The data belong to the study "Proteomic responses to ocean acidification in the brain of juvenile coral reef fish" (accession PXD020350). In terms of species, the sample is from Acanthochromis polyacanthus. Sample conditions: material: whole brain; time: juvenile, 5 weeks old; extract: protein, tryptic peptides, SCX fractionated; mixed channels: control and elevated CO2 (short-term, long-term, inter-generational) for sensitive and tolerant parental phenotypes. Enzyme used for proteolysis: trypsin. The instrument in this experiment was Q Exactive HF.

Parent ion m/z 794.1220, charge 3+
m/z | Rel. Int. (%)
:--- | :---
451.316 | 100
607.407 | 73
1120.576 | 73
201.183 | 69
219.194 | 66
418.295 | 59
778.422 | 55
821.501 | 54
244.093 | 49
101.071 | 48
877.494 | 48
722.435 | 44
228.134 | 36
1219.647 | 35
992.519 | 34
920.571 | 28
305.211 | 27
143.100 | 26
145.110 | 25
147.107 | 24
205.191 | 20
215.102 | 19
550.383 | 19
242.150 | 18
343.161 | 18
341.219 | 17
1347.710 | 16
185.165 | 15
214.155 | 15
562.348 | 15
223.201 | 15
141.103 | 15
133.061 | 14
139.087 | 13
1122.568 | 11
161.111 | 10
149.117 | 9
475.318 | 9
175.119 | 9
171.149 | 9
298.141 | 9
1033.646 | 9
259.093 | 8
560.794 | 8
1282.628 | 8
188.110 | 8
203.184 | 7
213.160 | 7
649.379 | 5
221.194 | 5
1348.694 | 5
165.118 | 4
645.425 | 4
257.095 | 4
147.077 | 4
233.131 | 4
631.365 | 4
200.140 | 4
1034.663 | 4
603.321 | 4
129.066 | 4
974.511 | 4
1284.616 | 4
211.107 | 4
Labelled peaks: imm. Q at 101.07, LV-CO internal at 185.17, QV-CO internal at 200.14, LV internal at 213.16, QL-CO internal at 214.16, VD internal at 215.10, QV internal at 228.13, QL internal at 242.15, DQ internal at 244.09, cleaved tag at 305.21, VQL internal at 341.22, VDQ internal at 343.16, b1 at 418.30, y1 at 451.32, b2 at 475.32, y2 at 550.38, b3 at 562.35, y3 at 607.41, b4-H2O at 631.37, b4 at 649.38, y4 at 722.44, b5 at 778.42, y5 at 821.50, b6 at 877.49, y6 at 920.57, b7-H2O at 974.51, b7 at 992.52, y7 at 1033.65, b8 at 1120.58, b9 at 1219.65, b10 at 1347.71
Potential peptides:
#1 [+304.2054]-LGSSEVDQVQLVVDGVK[+304.2054]: 99%
Molecular formula: C90[13C]14H178N26[15N]2O34
Theoretical neutral mass: 2379.3471 Da
Intensity explained: 69%
Bonds covered: 16 of 16
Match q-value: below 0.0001
Organism: Acanthochromis polyacanthus
Residues whose order the peaks leave open: none